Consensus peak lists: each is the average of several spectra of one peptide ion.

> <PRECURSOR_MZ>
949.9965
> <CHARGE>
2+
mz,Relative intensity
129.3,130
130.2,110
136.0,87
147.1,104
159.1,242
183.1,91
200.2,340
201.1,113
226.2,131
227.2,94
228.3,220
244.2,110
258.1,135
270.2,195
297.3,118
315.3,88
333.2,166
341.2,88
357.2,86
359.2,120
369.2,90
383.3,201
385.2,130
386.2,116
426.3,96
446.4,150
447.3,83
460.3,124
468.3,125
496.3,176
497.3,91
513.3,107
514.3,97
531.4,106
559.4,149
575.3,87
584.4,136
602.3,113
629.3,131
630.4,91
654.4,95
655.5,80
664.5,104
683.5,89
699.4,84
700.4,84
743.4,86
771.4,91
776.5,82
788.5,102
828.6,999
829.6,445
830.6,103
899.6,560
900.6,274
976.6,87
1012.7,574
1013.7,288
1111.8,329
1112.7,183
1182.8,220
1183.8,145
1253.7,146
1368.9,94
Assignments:
  147.1 y1 +K
  333.2 y3 +SV
  446.4 y4 +I
  559.4 y5 +I
  828.6 y8 +PGD
  899.6 y9 +A
  1012.7 y10 +L
  1111.8 y11 +V
  1182.8 y12 +A
  1253.7 y13 +A
  1368.9 y14 +D
  531.4 b4
  788.5 b7 +DAA
  228.3 y2-H2O
  315.3 y3-H2O
  385.2 b3-H2O
  513.3 b4-H2O
  629.3 b5-NH3
  699.4 b6-H2O
  700.4 b6-NH3
  771.4 b7-NH3
  829.6 y8 13C
  900.6 y9 13C
  1013.7 y10 13C
  1112.7 y11 13C
  1183.8 y12 13C
Putative peptide: WSEQDAAVLAPGDIISVK
Confidence: 99%
Competing matches: -
Mods: none
Formula: C85H135N21O28
Matched intensity: 57%
Cleavages seen: 11 of 17

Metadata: Species of origin: Zea mays. Fragmentation | HCD. Fragment tolerance: 0.5 m/z.